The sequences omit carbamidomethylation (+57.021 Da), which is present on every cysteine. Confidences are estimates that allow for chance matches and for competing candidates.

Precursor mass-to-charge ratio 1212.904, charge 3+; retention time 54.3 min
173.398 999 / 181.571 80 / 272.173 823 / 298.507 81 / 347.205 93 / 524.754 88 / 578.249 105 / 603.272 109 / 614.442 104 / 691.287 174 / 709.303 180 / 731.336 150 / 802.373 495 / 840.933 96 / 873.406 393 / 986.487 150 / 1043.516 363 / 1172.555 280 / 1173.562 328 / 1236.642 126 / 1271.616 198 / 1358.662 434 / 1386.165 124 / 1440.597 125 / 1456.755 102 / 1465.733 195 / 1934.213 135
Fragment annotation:
* 272.173 = y2
* 603.272 = y5
* 731.336 = y6
* 802.373 = y7
* 873.406 = y8
* 986.487 = y9
* 1043.516 = y10
* 1172.555 = y11
* 1271.616 = y12
* 1358.662 = y13
* 578.249 = b6
* 709.303 = b7
* 1440.597 = b14
* 691.287 = b7-H2O
* 1173.562 = y11 isotope
Possible sequences: {"SGAQFSMPGMMDTVLNLGLNDVSVEGLAAQTDDPR": 0.90}
Backbone bonds with an ion: 13 of 34 | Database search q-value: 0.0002 | Protein match: Pyruvate, phosphate dikinase (ppdK, A0A0D8FS54) | Neutral mass: 3635.690 Da | Stretches of unproven order: S1-S6, P8-V14, L15-V22, T31-D33, P34-R35

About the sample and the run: Organism of origin: Ferrimicrobium acidiphilum DSM 19497. Experimental condition: run type: fraction series; strain: DSM 19497; material: cells; fraction: basic reverse phase fraction 03. Protease for the digest: trypsin. The measurements used Orbitrap Fusion as the mass spectrometer and HCD for fragmentation.